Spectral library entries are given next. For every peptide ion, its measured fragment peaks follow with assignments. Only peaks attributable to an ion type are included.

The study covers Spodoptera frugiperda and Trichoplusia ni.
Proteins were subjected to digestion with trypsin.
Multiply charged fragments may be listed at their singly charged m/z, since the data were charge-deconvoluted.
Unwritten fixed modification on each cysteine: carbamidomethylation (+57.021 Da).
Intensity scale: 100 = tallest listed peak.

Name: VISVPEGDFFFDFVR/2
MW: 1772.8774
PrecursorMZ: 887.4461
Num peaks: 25
120.081 10 F immonium
175.119 12 y1
183.113 4 IS-H2O internal
185.165 45 a2
197.128 3 VP internal
199.108 10 PE-CO internal
201.123 4 IS internal
213.160 39 b2
219.150 2 FV-CO internal
227.103 10 PE internal
247.145 2 FV internal
282.182 79 b3-H2O
300.192 29 b3
302.098 5 EGD internal
381.250 7 b4-H2O
399.151 9 PEGD internal
421.256 26 y3
536.285 3 y4
830.420 9 y6
977.488 31 y7
1149.541 26 y9
1278.580 9 y10
1357.629 5 y11-H2O
1375.633 100 y11
1561.726 8 y13
P(correct): 99%

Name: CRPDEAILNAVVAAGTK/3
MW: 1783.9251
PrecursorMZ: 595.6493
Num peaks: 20
129.102 35 y1-H2O
130.086 20 y1-NH3
147.113 32 y1
248.161 7 y2
285.158 9 NAV internal
299.173 8 LNA internal
305.182 13 y3
376.219 21 y4
447.257 27 y5
529.218 15 b4
546.326 39 y6
570.776 7 b10++
645.393 25 y7
658.260 27 b5
701.304 9 a6
716.423 16 y8
729.297 100 b6
830.475 24 y9
842.379 78 b7
955.458 14 b8
P(correct): 99%